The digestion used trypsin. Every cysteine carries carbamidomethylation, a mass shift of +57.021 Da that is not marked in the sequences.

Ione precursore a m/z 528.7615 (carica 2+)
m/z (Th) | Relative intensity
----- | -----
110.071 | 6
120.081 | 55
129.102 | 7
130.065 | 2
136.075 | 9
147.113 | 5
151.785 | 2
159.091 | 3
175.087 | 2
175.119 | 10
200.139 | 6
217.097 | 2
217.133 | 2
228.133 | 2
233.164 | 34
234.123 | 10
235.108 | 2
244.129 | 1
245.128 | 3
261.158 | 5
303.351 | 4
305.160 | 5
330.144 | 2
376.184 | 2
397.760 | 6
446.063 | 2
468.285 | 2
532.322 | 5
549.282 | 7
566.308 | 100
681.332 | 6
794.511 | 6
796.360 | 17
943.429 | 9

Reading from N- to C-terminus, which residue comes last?
That is arginine (R).

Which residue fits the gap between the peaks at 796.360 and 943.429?
Between the peaks lies a gap of 147.069, matching phenylalanine (F), for which the residue mass is 147.068.

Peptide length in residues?
Length: 8 residues.

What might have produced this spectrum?
* LFN[Deamidated]DPFFR: 99%

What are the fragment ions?
ion	m/z
imm(F)	120.081
y1	175.119
internal PF-CO	217.133
a2	233.164
internal PF	245.128
b2	261.158
y2-NH3	305.160
b3	376.184
y4-NH3	549.282
y4	566.308
y5	681.332
y6	796.360
y7	943.429

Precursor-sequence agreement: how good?
Error in ppm: +0.8 (calculated m/z 528.7611).

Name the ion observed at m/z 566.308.
You are looking at y4 at m/z 566.308, which corresponds to the last 4 residues (PFFR), charge 1+.

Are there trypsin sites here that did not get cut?
None.

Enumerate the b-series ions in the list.
b2 and b3.